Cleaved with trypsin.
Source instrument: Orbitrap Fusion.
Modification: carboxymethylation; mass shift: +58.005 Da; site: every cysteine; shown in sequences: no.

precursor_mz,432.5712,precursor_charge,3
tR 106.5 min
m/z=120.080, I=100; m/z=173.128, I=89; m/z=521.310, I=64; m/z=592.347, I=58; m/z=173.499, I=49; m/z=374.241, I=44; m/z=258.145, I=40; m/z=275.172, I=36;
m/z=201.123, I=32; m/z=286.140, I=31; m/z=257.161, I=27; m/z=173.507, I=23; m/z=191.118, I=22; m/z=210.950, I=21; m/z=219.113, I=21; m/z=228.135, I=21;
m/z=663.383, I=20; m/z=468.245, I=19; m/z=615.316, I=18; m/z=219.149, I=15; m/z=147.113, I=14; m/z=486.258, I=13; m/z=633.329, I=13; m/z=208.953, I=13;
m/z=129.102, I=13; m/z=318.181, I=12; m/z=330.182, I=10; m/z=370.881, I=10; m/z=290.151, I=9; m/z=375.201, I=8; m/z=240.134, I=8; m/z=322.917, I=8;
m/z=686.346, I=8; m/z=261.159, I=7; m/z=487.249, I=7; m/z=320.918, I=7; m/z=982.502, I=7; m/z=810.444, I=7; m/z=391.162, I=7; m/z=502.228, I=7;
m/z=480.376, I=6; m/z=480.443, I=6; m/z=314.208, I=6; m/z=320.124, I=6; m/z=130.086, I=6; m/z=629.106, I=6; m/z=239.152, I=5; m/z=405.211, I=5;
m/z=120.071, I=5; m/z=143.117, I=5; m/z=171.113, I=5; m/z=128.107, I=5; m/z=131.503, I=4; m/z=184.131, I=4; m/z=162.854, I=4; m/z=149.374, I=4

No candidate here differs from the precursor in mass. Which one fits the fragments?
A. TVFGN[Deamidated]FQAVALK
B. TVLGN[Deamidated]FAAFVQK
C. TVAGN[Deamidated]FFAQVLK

B. Matches (b and y ions) = 3 for A, 12 for B and 2 for C.

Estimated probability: 0.98
Interpreted peaks:
120.080 imm F
129.102 y1-H2O
130.086 y1-NH3
143.117 internal-LG-CO
147.113 y1
171.113 internal-LG
173.128 a2
191.118 internal-FA-CO
201.123 b2
219.113 internal-FA
228.135 internal-VQ
257.161 y2-H2O
258.145 y2-NH3
261.159 y4^2
275.172 y2
286.140 internal-LGN[Deamidated]
290.151 internal-FAA
314.208 b3
318.181 internal-AFV
320.124 internal-GN[Deamidated]F
374.241 y3
375.201 internal-FVQ
391.162 internal-GN[Deamidated]FA
468.245 b5-H2O
486.258 b5
521.310 y4
592.347 y5
615.316 b6-H2O
633.329 b6
663.383 y6
686.346 b7-H2O
982.502 y9